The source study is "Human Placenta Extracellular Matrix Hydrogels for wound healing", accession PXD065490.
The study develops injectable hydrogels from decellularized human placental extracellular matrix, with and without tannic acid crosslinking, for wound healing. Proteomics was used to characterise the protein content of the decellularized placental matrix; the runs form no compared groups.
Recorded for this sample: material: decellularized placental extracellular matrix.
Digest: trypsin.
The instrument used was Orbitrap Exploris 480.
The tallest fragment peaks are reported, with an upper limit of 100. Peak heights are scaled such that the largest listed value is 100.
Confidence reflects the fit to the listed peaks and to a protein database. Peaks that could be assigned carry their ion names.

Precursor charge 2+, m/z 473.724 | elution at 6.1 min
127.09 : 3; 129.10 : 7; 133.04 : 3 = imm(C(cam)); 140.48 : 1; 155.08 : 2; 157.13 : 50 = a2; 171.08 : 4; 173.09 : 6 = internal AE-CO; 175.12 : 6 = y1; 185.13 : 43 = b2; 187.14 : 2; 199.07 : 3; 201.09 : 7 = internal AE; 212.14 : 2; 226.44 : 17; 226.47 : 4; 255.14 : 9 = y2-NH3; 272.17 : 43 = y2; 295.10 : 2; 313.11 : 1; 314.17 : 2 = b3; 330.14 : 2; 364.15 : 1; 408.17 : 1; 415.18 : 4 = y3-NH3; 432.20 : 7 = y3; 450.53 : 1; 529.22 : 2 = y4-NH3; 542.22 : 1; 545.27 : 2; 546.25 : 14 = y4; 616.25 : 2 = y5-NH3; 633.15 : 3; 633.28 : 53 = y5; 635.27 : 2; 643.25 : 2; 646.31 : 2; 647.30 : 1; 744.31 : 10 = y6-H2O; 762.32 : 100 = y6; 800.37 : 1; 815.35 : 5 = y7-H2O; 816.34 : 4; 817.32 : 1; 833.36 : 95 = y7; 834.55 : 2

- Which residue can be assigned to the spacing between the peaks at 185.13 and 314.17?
  The difference is 129.04, which corresponds to glutamate (E), residue mass 129.04.

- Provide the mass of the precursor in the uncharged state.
  A neutral mass of 945.433 Da follows from (m/z − 1.00728) × 2.

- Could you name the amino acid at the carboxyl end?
  That is arginine (R).

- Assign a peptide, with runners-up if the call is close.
  IAESNC(+57.02)PR
Confidence: very high

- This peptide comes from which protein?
  Collagen alpha-3(VI) chain (COL6A3, P12111), residues 2434 to 2441.